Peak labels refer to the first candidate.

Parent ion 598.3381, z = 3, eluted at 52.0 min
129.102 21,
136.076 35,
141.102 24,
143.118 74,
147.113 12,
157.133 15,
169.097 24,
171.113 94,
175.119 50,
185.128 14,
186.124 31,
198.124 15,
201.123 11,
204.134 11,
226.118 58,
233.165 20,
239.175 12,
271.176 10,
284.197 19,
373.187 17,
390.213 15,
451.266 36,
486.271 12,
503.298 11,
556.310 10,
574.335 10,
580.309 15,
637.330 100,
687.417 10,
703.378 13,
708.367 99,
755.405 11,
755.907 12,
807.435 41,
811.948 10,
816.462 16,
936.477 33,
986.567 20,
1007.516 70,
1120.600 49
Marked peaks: {"imm(Y)": 136.076, "a2": 143.118, "internal AL-28": 157.133, "b2": 171.113, "y1": 175.119, "internal AL": 185.128, "y2-17": 271.176, "b3": 284.197, "internal FGK(cam)": 390.213, "y3": 451.266, "internal LFGK(cam)": 503.298, "y4": 580.309, "y5": 637.330, "y6": 708.367, "y13^2+": 755.405, "y13^2+ isotope": 755.907, "y7": 807.435, "y14^2+": 811.948, "y8": 936.477, "b9": 986.567, "y9": 1007.516, "y10": 1120.600}
Likeliest peptide: VALFGK(cam)LAEVAGEYLR (confidence 70%); else anything else (confidence 30%)

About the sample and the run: The sample analysed here came from Aliivibrio salmonicida LFI1238. Sample details: strain: LFI1238; medium: minimal medium with 1% beta-chitin as sole carbon source; time: mid-exponential phase. The proteins underwent trypsin digestion. Precursors were fragmented using HCD; instrument: Q Exactive.